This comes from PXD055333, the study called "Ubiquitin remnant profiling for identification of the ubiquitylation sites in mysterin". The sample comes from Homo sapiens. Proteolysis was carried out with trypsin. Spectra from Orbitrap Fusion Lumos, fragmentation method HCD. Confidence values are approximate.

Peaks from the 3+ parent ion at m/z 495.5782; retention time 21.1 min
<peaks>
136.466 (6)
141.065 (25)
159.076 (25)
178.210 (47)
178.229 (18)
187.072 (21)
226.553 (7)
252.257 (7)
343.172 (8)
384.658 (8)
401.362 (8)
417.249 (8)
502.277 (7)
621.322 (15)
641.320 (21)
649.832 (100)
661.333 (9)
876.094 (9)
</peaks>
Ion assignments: 417.249: y2 | 621.322: y9²⁺ | 649.832: y10²⁺ | 187.072: b2 | 641.320: y10-NH3²⁺ | 159.076: a2 | 343.172: internal GER
Top hit: GEGERPAQNEK(gg)R (confidence 0.90)
Modifications: a diglycine remnant of ubiquitin on K11
Chemical formula: C58H97N23O23
Calculated mass: 1483.7128 Da
Cleavages seen: 3 of 11
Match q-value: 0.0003
Source protein: Heterogeneous nuclear ribonucleoprotein M (HNRNPM, P52272)
Residues: 38-49
Species: Homo sapiens
Precursor neutral mass: 1483.713 Da